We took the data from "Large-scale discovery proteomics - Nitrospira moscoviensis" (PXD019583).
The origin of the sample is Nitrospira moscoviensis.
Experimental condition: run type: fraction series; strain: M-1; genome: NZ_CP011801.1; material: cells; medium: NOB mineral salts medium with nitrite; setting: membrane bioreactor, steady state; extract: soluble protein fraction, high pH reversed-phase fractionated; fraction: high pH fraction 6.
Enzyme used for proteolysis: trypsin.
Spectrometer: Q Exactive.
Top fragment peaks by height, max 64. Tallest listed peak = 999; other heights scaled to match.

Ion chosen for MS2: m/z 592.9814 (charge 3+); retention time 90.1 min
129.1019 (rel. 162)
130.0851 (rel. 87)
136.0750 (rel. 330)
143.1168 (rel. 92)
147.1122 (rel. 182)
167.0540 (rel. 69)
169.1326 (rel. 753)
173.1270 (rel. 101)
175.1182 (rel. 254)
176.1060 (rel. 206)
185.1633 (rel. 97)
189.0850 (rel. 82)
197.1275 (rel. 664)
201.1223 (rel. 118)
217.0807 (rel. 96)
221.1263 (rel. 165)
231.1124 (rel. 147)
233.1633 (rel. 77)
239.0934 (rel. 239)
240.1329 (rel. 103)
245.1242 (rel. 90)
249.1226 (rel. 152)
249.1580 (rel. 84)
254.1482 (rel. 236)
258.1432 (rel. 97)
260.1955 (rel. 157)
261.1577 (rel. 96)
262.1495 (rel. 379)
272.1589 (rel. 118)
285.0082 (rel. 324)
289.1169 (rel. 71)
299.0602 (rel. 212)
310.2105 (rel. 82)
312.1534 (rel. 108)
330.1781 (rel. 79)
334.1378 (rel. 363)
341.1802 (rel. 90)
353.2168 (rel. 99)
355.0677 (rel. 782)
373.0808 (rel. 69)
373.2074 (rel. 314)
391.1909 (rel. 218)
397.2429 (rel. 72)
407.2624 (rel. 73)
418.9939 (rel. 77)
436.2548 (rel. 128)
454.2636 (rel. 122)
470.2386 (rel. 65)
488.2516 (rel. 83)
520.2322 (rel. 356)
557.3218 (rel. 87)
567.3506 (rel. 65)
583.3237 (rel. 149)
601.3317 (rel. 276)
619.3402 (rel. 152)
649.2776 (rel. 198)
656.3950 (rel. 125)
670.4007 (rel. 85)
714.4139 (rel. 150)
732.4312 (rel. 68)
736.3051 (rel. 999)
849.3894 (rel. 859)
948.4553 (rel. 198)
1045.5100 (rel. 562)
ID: FTVGTLIPVISEEESR - 99%
Modified residues: none
Elemental formula: C79H129N19O27
Matched intensity: 60%
Bonds covered: 11 of 15
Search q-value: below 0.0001
Taxon: Nitrospira moscoviensis
Order taken from the database: F1-T2, V3-L6
Explained peaks:
| m/z | ion |
|---|---|
| 169.13 | PV-CO internal |
| 173.13 | TV-CO internal |
| 175.12 | y_1+ |
| 189.09 | SE-CO internal |
| 197.13 | PV internal |
| 201.12 | TV internal |
| 217.08 | SE internal |
| 221.13 | a_2+ |
| 231.11 | b_2-H2O+ |
| 240.13 | TVG-H2O internal |
| 245.12 | y_2-NH3+ |
| 249.12 | b_2+ |
| 254.15 | GTL-H2O internal |
| 258.14 | TVG internal |
| 262.15 | y_2+ |
| 272.16 | GTL internal |
| 310.21 | IPV internal |
| 330.18 | b_3-H2O+ |
| 391.19 | y_3+ |
| 397.24 | PVIS internal |
| 488.25 | b_5-H2O+ |
| 520.23 | y_4+ |
| 601.33 | b_6-H2O+ |
| 619.34 | b_6+ |
| 649.28 | y_5+ |
| 714.41 | b_7-H2O+ |
| 732.43 | b_7+ |
| 736.31 | y_6+ |
| 849.39 | y_7+ |
| 948.46 | y_8+ |
| 1045.51 | y_9+ |